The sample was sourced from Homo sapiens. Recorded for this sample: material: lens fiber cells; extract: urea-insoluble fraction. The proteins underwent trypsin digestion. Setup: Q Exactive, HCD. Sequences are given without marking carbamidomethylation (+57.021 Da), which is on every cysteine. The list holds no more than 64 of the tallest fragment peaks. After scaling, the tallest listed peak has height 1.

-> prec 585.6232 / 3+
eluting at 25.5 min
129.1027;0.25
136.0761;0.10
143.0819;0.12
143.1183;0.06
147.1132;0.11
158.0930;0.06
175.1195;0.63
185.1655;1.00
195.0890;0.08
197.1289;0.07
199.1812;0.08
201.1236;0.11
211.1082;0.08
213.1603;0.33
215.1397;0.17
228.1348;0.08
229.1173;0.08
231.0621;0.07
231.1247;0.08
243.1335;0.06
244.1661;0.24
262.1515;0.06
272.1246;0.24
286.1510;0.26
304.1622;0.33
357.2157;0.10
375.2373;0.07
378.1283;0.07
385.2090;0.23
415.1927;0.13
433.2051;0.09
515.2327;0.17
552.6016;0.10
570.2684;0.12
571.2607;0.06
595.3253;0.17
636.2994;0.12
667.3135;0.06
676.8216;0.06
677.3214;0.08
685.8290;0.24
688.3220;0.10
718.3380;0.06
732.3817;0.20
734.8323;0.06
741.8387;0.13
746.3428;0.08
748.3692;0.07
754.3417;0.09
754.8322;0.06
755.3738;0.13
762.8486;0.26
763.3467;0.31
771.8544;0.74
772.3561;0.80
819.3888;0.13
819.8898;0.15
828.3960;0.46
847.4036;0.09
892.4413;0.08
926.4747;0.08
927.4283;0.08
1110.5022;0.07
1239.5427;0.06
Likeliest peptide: VLGDVIEVHGKHEER with a calcium ion in place of two protons (+37.947 Da); the site is not settled (probable)
Labelled peaks: 185.17 = a2+ | 772.36 = y13++ isotope | 771.85 = y13++ | 175.12 = y1+ | 828.40 = y14++ | 213.16 = b2+ | 304.16 = y2+ | 763.35 = y13-NH3++ | 286.15 = y2-H2O+ | 762.85 = y13-H2O++ | 685.83 = y11++ | 272.12 = int GDV | 385.21 = b4+ | 819.89 = y14-NH3++ | 415.19 = y3-H2O+ | 819.39 = y14-H2O++ | 755.37 = y6+ | 636.30 = y10++ | 570.27 = y4+ | 552.60 = y14+++ | 357.22 = a4+ | 433.21 = y3+ | 677.32 = y11-NH3++ | 195.09 = int HG | 746.34 = b7-H2O+ | 892.44 = y7+ | 676.82 = y11-H2O++ | 158.09 = y1-NH3+ | 734.83 = y12-NH3++